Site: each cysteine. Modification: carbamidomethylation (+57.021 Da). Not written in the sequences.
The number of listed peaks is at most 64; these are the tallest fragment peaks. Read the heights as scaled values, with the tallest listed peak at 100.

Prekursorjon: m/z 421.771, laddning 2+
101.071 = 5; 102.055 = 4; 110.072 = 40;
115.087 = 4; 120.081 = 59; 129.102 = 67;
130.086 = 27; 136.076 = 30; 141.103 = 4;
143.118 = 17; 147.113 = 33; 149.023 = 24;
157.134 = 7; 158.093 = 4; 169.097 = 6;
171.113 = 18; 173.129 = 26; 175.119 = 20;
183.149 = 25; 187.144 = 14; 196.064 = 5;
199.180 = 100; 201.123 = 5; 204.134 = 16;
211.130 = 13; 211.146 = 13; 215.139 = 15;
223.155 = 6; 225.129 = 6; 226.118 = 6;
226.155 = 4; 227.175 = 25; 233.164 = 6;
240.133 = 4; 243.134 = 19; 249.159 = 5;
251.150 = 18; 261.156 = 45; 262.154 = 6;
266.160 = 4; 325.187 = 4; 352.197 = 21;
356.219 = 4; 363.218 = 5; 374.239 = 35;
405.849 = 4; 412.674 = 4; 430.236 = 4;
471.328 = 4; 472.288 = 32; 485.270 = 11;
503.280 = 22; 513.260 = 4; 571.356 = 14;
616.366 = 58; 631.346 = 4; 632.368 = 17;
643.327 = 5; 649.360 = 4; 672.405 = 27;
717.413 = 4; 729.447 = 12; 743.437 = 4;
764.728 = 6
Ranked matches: {"IILELNK": "65%", "LLLEINK": "35%"}
These differ only by I and L, which have the same mass.
Neutral mass: 841.527 Da
Peak assignments under the best match: y1 147.11, y2 261.16, y3 374.24, y4 503.28, y5 616.37, y6 729.45, b2 227.18, y1-H2O 129.10, y1-NH3 130.09, y4-H2O 485.27, a2 199.18, ILE internal 356.22, immonium E 102.06

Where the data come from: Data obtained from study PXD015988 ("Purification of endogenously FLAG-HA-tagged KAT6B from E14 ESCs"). Source species: Mus musculus. Sample conditions: strain: E14 embryonic stem cells; material: nuclear extract; genotype: endogenous N-terminal FLAG-HA-tagged Kat6b; treatment: FLAG affinity purification, bait KAT6B; extract: anti-FLAG pull-down eluate, in-gel trypsin digest. The proteins underwent trypsin digestion. Precursors were fragmented using HCD; instrument: Orbitrap Fusion Lumos.